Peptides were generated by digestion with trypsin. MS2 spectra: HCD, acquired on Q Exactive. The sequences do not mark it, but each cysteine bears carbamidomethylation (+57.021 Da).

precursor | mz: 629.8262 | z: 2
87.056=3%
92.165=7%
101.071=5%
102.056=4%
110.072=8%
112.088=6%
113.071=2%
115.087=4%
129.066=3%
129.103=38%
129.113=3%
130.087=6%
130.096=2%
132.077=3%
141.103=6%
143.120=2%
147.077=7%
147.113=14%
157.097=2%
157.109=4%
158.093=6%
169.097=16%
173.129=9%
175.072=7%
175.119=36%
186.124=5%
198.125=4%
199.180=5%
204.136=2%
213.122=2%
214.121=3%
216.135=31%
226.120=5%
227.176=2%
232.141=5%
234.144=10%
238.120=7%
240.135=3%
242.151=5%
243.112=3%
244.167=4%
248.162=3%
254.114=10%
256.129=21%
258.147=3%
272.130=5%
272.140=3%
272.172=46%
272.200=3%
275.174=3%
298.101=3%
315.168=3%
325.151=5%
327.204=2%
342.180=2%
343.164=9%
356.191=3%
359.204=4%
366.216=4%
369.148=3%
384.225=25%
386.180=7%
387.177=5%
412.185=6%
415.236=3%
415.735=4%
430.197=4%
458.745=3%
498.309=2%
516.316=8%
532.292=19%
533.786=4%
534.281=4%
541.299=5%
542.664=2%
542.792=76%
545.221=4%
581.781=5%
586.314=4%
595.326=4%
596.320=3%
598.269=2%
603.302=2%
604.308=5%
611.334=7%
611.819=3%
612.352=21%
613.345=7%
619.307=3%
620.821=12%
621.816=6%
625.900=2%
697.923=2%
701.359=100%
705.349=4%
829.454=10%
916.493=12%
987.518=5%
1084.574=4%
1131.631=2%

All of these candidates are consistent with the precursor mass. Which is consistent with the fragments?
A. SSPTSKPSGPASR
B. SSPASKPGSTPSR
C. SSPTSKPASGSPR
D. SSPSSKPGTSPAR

SSPASKPGSTPSR, listed as B. Compare the matched b and y ions: 6 for A, 15 for B, 8 for C and 6 for D.

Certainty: near certain, 99%
Marked peaks: 175.119 [y1] | 359.204 [y3] | 604.308 [y6] | 701.359 [y7] | 829.454 [y8] | 415.236 [y8^2] | 916.493 [y9] | 458.745 [y9^2] | 987.518 [y10] | 1084.574 [y11] | 542.792 [y11^2] | 586.314 [y12^2] | 175.072 [b2] | 343.164 [b4] | 430.197 [b5] | 157.109 [y1-H2O] | 158.093 [y1-NH3] | 342.180 [y3-NH3] | 533.786 [y11-H2O^2] | 534.281 [y11-NH3^2] | 254.114 [b3-H2O] | 325.151 [b4-H2O] | 412.185 [b5-H2O] | 147.077 [a2] | 315.168 [a4] | 620.821 [precursor-H2O^2] | 238.120 [int(SPA-H2O)] | 256.129 [int(SPA)] | 384.225 [int(PASK)] | 112.088 [immonium R-NH3] | 129.113 [immonium R]